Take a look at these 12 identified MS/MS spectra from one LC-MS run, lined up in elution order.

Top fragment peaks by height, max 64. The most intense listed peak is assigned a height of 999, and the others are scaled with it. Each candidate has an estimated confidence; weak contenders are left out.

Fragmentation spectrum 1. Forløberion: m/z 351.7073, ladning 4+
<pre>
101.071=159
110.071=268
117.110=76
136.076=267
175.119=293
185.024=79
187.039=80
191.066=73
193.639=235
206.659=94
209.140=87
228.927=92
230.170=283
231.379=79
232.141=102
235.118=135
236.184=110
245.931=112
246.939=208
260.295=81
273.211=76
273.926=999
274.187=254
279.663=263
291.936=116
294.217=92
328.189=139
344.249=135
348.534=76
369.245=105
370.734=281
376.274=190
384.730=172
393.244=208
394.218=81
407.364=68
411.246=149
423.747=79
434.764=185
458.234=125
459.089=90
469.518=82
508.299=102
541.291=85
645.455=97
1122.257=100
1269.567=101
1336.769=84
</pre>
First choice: (tmt)-DGRPLQPHVR - almost certain
Formula: C58[13C]4H103N20[15N]O16
Theoretical neutral mass: 1402.7996 Da
Fragment annotation:
101.071,Imm-Q
110.071,Imm-H
175.119,y1
230.170,cleaved tag
274.187,y2
279.663,b3(2+)
328.189,b4(2+)
384.730,b5(2+)
394.218,y3-17
411.246,y3
423.747,y7(2+)
508.299,y4
541.291,b3-17

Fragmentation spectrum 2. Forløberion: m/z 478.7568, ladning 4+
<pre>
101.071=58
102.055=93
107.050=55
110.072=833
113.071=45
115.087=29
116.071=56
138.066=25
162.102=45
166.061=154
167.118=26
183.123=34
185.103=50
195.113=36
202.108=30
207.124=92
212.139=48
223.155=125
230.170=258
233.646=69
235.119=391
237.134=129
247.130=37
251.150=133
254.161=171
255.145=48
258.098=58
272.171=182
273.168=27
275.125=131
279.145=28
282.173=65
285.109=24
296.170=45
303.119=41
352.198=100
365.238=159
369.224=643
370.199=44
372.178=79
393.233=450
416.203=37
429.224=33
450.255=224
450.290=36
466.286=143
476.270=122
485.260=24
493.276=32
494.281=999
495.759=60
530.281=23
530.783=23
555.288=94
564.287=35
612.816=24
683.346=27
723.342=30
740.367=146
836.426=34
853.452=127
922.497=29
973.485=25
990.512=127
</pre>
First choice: (tmt)-YTPPPHHLGQGEPRP - almost certain
Formula: C84[13C]4H131N24[15N]O23
Theoretical neutral mass: 1910.9954 Da
Fragment annotation:
101.071,Imm-Q
102.055,Imm-E
110.072,Imm-H
116.071,y1
167.118,int(PP-28)
195.113,int(PP)
207.124,int(PH-28)
223.155,int(HL-28)
230.170,cleaved tag
235.119,int(PH)
247.130,int(HH-28)
251.150,int(HL)
254.161,y2-18
255.145,y2-17
272.171,y2
275.125,int(HH)
352.198,y3-17
365.238,a1
369.224,y3
372.178,int(PHH)
393.233,b1
429.224,int(PPPH)
466.286,a2
476.270,b2-18
485.260,int(PHHL)
494.281,b2
495.759,y9(2+)
530.281,b7(2+)
530.783,b7(2+) M+1
555.288,y5
564.287,y10(2+)
612.816,y11(2+)
683.346,y6
723.342,y7-17
740.367,y7
836.426,y8-17
853.452,y8
922.497,b6
973.485,y9-17
990.512,y9

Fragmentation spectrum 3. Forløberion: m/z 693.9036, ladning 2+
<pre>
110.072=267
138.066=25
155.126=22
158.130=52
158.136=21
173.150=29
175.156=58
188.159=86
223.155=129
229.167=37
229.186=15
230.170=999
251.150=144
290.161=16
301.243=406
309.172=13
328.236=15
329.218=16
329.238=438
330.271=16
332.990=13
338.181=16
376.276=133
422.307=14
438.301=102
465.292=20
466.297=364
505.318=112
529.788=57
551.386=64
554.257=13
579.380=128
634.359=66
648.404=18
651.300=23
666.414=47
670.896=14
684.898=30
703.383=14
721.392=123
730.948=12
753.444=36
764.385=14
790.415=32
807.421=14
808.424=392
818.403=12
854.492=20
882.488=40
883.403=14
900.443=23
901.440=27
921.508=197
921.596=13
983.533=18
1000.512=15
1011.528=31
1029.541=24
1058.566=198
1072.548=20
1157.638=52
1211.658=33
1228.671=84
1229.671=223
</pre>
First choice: (tmt)-VHLSSEEK(tmt) - almost certain
Formula: C55[13C]8H105N13[15N]2O19
Theoretical neutral mass: 1385.7920 Da
Fragment annotation:
110.072,Imm-H
223.155,int(HL-28)
230.170,cleaved tag
251.150,int(HL)
301.243,a1
329.238,b1
338.181,int(HLS)
376.276,y1
438.301,a2
466.297,b2
505.318,y2
529.788,y7(2+)
551.386,a3
579.380,b3
634.359,y3
648.404,b4-18
666.414,b4
684.898,prec-18(2+)
703.383,y4-18
721.392,y4
753.444,b5
790.415,y5-18
808.424,y5
854.492,a6
882.488,b6
921.508,y6
983.533,a7
1011.528,b7
1058.566,y7

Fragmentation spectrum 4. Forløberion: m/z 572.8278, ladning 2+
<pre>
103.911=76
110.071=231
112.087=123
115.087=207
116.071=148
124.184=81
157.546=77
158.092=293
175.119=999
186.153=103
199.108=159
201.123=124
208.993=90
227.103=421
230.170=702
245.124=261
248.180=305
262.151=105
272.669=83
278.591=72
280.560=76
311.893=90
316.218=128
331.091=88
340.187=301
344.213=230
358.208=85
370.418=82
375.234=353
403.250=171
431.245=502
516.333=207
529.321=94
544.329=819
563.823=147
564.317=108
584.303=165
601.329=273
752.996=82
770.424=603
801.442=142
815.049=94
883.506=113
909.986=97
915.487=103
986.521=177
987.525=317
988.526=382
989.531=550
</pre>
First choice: (tmt)-NSLPELSR - highly likely
Formula: C46[13C]4H86N13[15N]O16
Theoretical neutral mass: 1143.6451 Da
Fragment annotation:
112.087,Imm-R-17
158.092,y1-17
175.119,y1
199.108,int(PE-28)
201.123,int(SL)
227.103,int(PE)
230.170,cleaved tag
245.124,y2-17
262.151,y2
316.218,a1
340.187,int(LPE)
344.213,b1
358.208,y3-17
375.234,y3
403.250,a2
431.245,b2
516.333,a3
544.329,b3
563.823,prec-18(2+)
564.317,prec-17(2+)
584.303,y5-17
601.329,y5
770.424,b5
801.442,y7
883.506,b6

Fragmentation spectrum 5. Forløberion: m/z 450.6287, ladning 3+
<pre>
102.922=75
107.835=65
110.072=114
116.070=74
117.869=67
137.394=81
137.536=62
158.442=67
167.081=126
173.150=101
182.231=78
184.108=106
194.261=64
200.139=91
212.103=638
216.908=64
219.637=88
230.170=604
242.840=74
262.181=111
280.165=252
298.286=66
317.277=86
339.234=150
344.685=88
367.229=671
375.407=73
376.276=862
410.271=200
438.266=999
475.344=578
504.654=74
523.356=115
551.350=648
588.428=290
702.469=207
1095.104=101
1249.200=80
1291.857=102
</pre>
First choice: (tmt)-HAIPNLVK(tmt) - almost certain
Formula: C57[13C]8H110N14[15N]2O14
Theoretical neutral mass: 1348.8597 Da
Fragment annotation:
110.072,Imm-H
184.108,int(PN-28)
212.103,int(PN)
219.637,b2(2+)
230.170,cleaved tag
339.234,a1
367.229,b1
376.276,y1
410.271,a2
438.266,b2
475.344,y2
523.356,a3
551.350,b3
588.428,y3
702.469,y4

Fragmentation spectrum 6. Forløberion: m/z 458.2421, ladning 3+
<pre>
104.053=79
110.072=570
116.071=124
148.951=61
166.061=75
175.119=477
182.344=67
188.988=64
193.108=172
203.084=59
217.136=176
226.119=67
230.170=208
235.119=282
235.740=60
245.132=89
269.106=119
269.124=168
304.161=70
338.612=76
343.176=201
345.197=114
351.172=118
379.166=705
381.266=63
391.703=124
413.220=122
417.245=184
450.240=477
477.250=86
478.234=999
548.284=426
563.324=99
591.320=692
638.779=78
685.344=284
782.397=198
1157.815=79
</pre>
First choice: (tmt)-C(mmts)VLPHMIER - almost certain
Formula: C56[13C]4H102N15[15N]O14S3
Theoretical neutral mass: 1371.7028 Da
Fragment annotation:
104.053,Imm-M
110.072,Imm-H
175.119,y1
217.136,int(MI-28)
230.170,cleaved tag
235.119,int(PH)
245.132,int(MI)
269.106,int(HM)
304.161,y2
343.176,y5(2+)
351.172,a1
379.166,b1
391.703,y6(2+)
413.220,b5(2+)
417.245,y3
450.240,a2
478.234,b2
548.284,y4
563.324,a3
591.320,b3
685.344,y5
782.397,y6

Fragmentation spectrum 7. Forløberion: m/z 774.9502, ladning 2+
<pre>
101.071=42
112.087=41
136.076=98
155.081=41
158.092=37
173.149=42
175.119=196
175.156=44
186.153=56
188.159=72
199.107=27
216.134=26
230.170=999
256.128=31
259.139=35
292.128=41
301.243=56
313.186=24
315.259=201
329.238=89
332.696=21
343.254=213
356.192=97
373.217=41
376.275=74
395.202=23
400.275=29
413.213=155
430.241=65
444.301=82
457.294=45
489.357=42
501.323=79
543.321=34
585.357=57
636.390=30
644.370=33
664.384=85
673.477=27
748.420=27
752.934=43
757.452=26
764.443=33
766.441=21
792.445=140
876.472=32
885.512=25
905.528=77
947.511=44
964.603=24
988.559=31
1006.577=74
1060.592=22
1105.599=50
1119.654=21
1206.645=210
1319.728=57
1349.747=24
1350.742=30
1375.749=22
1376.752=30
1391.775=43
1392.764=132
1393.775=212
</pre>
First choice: (tmt)-ITGYQLTIGPTR - almost certain
Formula: C67[13C]4H118N17[15N]O20
Theoretical neutral mass: 1547.8874 Da
Fragment annotation:
101.071,Imm-Q
112.087,Imm-R-17
136.076,Imm-Y
155.081,int(GP)
158.092,y1-17
175.119,y1
199.107,int(PT)
230.170,cleaved tag
256.128,int(GPT)
259.139,y2-17
292.128,int(YQ)
315.259,a1
343.254,b1
356.192,y3-17
373.217,y3
413.213,y4-17
430.241,y4
444.301,b2
501.323,b3
543.321,y5
636.390,a4
644.370,y6
664.384,b4
757.452,y7
764.443,a5
766.441,prec-17(2+)
792.445,b5
885.512,y8
905.528,b6
988.559,b7-18
1006.577,b7
1105.599,y10
1119.654,b8
1206.645,y11
Likely also present: (tmt)-VQQYQALLK(tmt) [z=2] - y1 376.275, b2 457.294, y2 489.357, b3 585.357, y4 673.477, b4 748.420, b5 876.472, b6 947.511, y6 964.603, b7 1060.592

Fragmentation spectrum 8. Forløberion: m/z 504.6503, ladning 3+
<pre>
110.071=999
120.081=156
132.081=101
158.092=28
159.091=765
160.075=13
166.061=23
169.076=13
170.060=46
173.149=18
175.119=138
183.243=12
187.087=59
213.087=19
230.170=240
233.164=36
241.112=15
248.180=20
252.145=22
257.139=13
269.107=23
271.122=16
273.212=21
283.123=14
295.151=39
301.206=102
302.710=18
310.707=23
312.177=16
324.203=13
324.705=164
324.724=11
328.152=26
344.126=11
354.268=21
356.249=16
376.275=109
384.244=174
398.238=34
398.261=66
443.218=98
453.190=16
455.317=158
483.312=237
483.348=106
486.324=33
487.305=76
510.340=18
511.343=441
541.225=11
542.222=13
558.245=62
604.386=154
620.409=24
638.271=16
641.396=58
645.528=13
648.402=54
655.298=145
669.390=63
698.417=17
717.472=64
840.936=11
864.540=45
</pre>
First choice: (tmt)-APIHFIVEK(tmt) - almost certain
Formula: C67[13C]8H120N14[15N]2O16
Theoretical neutral mass: 1510.9277 Da
Fragment annotation:
110.071,Imm-H
120.081,Imm-F
230.170,cleaved tag
273.212,a1
301.206,b1
324.705,b4(2+)
376.275,y1
398.238,b5(2+)
398.261,b2
483.348,a3
487.305,y2-18
511.343,b3
604.386,y3
620.409,a4
648.402,b4
717.472,y4
864.540,y5

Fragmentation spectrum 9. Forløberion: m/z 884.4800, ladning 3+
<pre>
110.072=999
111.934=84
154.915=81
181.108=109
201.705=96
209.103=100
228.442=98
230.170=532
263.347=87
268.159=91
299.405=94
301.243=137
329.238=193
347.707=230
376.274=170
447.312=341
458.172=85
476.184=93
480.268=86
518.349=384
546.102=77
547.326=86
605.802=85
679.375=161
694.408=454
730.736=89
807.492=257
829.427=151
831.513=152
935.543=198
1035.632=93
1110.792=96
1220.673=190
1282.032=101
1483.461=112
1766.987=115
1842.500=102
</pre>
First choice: (tmt)-VHLDIQVGEHANDYAEIAAK(tmt) - almost certain
Formula: C112[13C]8H189N29[15N]2O36
Theoretical neutral mass: 2650.4121 Da
Fragment annotation:
110.072,Imm-H
181.108,int(HA-28)
209.103,int(HA)
230.170,cleaved tag
301.243,a1
329.238,b1
347.707,b4(2+)
376.274,y1
447.312,y2
518.349,y3
679.375,b10(2+)
694.408,b4
807.492,b5
829.427,b13(2+)
831.513,y6
935.543,b6
1220.673,b9

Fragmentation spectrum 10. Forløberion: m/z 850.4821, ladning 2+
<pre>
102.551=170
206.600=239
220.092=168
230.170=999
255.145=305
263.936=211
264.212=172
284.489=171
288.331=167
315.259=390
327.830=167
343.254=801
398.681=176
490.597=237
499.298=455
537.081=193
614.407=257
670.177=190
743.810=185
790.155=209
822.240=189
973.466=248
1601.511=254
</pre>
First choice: (tmt)-IISALSGGSADLGGPR - highly likely
Formula: C70[13C]4H127N20[15N]O24
Theoretical neutral mass: 1698.9467 Da
Fragment annotation:
230.170,cleaved tag
255.145,y2-17
315.259,a1
343.254,b1
499.298,y5
614.407,b4
973.466,y11

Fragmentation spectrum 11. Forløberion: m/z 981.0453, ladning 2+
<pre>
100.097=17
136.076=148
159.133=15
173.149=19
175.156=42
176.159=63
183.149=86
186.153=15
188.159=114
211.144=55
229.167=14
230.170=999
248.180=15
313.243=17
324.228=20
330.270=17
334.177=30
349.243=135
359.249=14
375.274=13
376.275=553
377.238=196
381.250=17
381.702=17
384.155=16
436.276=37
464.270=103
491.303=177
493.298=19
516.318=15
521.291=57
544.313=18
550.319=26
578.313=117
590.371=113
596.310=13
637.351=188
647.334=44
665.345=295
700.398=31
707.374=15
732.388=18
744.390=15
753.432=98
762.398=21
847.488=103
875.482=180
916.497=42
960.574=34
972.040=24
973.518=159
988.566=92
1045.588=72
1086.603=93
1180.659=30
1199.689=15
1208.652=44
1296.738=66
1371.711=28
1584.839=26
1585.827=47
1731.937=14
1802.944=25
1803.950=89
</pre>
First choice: (tmt)-FSGGSPILGYYVDK(tmt) - almost certain
Formula: C87[13C]8H143N17[15N]2O25
Theoretical neutral mass: 1960.0712 Da
Fragment annotation:
136.076,Imm-Y
183.149,int(PI-28)
211.144,int(PI)
230.170,cleaved tag
324.228,int(PIL)
334.177,int(LGY)
349.243,a1
359.249,y1-17
376.275,y1
377.238,b1
381.250,int(PILG)
384.155,int(GYY)
436.276,a2
464.270,b2
491.303,y2
493.298,a3
521.291,b3
544.313,int(PILGY)
550.319,a4
578.313,b4
590.371,y3
637.351,a5
647.334,b5-18
665.345,b5
707.374,int(PILGYY)
744.390,b6-18
753.432,y4
762.398,b6
847.488,a7
875.482,b7
916.497,y5
960.574,a8
972.040,prec-18(2+)
973.518,y6
988.566,b8
1045.588,b9
1086.603,y7
1180.659,a10
1199.689,y8
1208.652,b10
1296.738,y9
1371.711,b11
1584.839,y13

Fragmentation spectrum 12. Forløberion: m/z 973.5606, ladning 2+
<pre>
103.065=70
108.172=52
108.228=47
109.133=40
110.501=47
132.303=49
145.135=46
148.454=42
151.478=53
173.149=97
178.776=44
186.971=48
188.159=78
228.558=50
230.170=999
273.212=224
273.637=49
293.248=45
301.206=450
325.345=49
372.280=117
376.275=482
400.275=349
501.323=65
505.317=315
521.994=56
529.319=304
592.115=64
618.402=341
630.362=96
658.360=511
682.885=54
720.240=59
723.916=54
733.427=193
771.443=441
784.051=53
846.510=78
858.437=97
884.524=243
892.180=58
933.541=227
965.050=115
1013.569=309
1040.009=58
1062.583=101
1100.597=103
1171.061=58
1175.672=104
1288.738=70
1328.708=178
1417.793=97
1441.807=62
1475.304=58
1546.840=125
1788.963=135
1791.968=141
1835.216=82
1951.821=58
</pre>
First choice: (tmt)-AVEELLESLDLEK(tmt) - almost certain
Formula: C81[13C]8H150N16[15N]2O29
Theoretical neutral mass: 1945.1025 Da
Fragment annotation:
230.170,cleaved tag
273.212,a1
301.206,b1
372.280,a2
376.275,y1
400.275,b2
501.323,a3
505.317,y2
529.319,b3
618.402,y3
630.362,a4
658.360,b4
733.427,y4
771.443,b5
846.510,y5
884.524,b6
933.541,y6
965.050,prec-17(2+)
1013.569,b7
1062.583,y7
1100.597,b8
1175.672,y8
1328.708,b10
1417.793,y10
1441.807,b11
1546.840,y11

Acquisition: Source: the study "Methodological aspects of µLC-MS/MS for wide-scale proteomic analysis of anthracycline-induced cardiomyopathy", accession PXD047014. The sample was obtained from Oryctolagus cuniculus. Recorded for this sample: strain: New Zealand White; material: left ventricular myocardium; tmt channels: daunorubicin-treated and saline control, 3 animals each. The peptides come from proteins digested with trypsin. Measured on Q Exactive (HCD).